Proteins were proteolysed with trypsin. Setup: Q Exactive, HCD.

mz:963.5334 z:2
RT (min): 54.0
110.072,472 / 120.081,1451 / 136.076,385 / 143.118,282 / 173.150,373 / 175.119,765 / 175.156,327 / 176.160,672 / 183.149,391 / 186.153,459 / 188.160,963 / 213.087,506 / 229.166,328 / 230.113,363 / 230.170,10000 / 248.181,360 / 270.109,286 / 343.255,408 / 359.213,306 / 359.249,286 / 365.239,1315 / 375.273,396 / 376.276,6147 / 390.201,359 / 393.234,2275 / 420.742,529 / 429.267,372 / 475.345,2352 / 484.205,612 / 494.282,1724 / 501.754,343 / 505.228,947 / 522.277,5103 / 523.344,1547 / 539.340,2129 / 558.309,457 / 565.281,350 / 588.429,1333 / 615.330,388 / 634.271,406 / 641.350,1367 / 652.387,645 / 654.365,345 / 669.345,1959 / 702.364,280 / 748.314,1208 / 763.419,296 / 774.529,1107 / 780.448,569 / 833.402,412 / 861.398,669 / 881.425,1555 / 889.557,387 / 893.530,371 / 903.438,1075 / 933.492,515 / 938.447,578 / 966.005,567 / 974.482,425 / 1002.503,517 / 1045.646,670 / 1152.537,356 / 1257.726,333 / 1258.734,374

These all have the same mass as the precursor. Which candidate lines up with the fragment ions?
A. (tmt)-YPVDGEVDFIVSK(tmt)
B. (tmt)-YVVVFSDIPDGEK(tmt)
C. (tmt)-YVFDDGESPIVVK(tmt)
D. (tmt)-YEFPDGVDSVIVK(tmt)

D

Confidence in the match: confident
Fragment matches: y1 +K(tmt) 376.276 | y2 +V 475.345 | y3 +I 588.429 | y5 +SV 774.529 | y6 +D 889.557 | y8 +GV 1045.646 | y10 +PD 1257.726 | b1 +(tmt)-Y 393.234 | b2 +E 522.277 | b3 +F 669.345 | b5 +PD 881.425 | b6 +G 938.447 | b8 +VD 1152.537 | y1-NH3 359.249 | a1 365.239 | a2 494.282 | a3 641.350 | int PD 213.087 | int PDG 270.109 | int PDGVD 484.205 | immonium F 120.081 | immonium Y 136.076 | intact tag 230.170 | y10 13C 1258.734